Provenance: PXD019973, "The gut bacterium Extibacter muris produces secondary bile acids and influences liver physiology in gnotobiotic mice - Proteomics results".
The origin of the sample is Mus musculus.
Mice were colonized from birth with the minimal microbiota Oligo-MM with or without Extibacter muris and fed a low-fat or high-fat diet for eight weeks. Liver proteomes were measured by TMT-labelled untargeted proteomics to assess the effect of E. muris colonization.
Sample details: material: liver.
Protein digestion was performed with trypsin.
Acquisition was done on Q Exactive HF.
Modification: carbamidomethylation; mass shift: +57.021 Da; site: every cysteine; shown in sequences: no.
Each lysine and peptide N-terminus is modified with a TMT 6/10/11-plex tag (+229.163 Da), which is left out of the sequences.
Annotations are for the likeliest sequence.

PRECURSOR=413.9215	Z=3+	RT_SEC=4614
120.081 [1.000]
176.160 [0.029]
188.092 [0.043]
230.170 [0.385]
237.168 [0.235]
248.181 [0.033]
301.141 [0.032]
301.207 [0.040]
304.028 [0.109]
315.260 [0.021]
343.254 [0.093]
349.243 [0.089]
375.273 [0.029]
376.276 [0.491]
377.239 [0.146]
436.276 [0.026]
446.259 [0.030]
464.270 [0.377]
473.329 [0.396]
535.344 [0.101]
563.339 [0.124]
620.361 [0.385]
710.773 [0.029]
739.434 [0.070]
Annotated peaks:
y1 +K	376.276
y2 +P	473.329
y2^2	237.168
b1 +F	377.239
b2 +S	464.270
b3 +V	563.339
b4 +G	620.361
b2-H2O	446.259
a1	349.243
a2	436.276
a3	535.344
immonium F	120.081
tag ion	230.170
Top candidate: FSVGFPK (very high, 99%)
Mods: only the fixed ones
Intensity explained: 88%
Protein match: Aldehyde oxidase 3 (Aox3, G3X982)
Precursor neutral mass: 1238.743 Da
Order not fixed by the main ion series: none